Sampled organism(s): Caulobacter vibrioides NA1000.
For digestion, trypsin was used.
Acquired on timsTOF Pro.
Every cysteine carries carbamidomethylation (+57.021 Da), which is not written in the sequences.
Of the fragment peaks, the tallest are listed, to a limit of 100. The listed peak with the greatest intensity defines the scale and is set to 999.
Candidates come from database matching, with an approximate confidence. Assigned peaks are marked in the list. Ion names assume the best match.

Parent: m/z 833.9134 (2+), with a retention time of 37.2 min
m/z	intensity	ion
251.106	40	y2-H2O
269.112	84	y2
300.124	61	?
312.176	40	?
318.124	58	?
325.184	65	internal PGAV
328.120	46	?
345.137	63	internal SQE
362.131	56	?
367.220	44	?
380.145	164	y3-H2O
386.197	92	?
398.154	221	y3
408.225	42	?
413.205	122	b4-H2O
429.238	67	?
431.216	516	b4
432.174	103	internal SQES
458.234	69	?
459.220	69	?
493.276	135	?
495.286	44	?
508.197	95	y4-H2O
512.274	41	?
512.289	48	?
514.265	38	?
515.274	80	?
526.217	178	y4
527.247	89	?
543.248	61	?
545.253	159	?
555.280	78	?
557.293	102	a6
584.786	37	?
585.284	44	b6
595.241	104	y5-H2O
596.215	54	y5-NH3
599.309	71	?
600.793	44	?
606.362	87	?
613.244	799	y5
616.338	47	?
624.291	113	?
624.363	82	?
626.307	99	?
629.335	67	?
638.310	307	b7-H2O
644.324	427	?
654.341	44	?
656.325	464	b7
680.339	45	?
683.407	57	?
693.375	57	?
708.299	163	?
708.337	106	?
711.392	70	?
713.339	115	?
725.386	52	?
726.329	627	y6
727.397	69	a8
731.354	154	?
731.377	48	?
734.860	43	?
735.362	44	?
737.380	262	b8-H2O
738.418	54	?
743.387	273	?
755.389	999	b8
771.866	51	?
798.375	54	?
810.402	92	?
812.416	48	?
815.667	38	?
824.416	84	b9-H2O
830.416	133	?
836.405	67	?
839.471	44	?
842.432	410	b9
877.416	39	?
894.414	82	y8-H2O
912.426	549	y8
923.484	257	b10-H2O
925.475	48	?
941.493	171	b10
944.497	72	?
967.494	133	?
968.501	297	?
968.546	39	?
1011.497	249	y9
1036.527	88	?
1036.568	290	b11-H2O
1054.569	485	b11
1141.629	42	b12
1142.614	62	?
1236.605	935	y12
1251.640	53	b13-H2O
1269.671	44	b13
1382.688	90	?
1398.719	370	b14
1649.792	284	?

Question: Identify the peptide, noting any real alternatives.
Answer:
1. LSETPGAVSVISQESY | 0.99